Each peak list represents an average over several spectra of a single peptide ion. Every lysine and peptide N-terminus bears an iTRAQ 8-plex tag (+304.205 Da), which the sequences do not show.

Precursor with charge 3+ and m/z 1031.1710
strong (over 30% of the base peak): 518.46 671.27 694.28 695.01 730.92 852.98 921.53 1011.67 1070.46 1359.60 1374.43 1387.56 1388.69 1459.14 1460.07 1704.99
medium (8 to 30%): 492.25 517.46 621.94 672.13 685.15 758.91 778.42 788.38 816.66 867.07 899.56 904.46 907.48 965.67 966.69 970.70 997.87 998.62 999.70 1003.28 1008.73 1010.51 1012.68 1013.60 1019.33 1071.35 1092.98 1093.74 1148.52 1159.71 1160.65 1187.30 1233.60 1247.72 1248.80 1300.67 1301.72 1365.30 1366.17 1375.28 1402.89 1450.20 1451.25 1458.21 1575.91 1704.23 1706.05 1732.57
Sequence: NVPLQATMTVTDEPGYYEDGNFGIR
Certainty: fairly high
Share of listed intensity explained: 65% | Residues the ladder does not order: N1-V2, P3-M8, T9-V10, P14-G15, D19-N21
Fragment ions: y4 (492.25); y7 (778.42); y8 (907.48); y9 (1070.46); y10 (1233.60); y12 (1387.56); y12²⁺ (694.28); y13²⁺ (758.91); y14²⁺ (816.66); y15²⁺ (867.07); b2 (518.46); b8 (1159.71); b10 (1359.60); b11²⁺ (730.92); b12 (1575.91); b12²⁺ (788.38); b13 (1704.99); b13²⁺ (852.98); b16²⁺ (1011.67); b17²⁺ (1092.98); b21²⁺ (1300.67); b22²⁺ (1374.43); b23²⁺ (1402.89); b24²⁺ (1459.14); b22-H2O²⁺ (1365.30); b24-H2O²⁺ (1450.20); a6 (899.56); y9 M+1 (1071.35); b8 M+1 (1160.65); y12 M+1 (1388.69); b13 M+1 (1706.05)

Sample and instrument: Organism: Arabidopsis thaliana. Fragment ions were generated by CID. The fragment scans are low resolution (about ±0.5 m/z).